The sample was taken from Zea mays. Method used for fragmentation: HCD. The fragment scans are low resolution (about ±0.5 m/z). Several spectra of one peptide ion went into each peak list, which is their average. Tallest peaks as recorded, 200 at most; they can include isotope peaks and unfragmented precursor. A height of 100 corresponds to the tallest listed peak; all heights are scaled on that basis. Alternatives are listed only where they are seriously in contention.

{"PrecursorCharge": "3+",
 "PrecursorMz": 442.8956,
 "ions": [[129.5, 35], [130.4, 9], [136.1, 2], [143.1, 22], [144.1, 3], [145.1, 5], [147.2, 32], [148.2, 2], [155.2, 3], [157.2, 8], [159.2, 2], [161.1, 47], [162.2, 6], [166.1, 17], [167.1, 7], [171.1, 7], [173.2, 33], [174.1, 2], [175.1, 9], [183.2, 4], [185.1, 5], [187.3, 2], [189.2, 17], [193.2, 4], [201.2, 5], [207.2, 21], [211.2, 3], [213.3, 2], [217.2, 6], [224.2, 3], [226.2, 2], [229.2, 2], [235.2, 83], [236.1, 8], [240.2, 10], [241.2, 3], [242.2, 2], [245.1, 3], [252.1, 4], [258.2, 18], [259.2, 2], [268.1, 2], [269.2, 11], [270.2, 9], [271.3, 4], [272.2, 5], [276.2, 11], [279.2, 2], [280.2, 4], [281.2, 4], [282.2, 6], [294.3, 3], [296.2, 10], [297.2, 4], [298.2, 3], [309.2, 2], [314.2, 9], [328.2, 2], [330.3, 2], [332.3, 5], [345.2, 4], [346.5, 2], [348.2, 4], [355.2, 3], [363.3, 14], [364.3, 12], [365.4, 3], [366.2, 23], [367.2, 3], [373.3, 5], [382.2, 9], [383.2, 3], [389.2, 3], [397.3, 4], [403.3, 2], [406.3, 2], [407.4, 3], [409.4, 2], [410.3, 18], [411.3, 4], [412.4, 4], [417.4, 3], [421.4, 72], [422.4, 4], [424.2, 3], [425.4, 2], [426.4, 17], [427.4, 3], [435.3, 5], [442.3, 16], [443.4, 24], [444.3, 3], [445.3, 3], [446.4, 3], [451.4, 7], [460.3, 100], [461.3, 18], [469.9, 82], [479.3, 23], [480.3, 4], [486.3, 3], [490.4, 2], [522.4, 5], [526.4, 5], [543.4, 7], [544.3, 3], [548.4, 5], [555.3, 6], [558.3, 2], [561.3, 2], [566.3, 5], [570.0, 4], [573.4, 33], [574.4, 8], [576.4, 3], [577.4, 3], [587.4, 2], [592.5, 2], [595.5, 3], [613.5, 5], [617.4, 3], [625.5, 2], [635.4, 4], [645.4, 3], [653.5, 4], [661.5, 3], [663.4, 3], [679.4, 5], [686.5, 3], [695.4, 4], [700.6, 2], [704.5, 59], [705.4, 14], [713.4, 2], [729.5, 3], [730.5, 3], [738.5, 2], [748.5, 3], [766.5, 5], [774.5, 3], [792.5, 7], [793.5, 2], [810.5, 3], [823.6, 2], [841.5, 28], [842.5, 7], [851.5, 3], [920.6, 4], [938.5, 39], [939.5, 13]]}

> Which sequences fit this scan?
TSSLPHMLPSEK
Probability: 0.99

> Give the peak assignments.
147.2 → y1
161.1 → a2
189.2 → b2
258.2 → b3-H2O or y2-H2O
276.2 → y2 or b3
363.3 → y3
389.2 → b4
421.4 → y7 2+
460.3 → y4
461.3 → y4 isotope
469.9 → y8 2+
486.3 → b5
573.4 → y5
574.4 → y5 isotope
704.5 → y6
705.4 → y6 isotope
841.5 → y7
842.5 → y7 isotope
938.5 → y8
939.5 → y8 isotope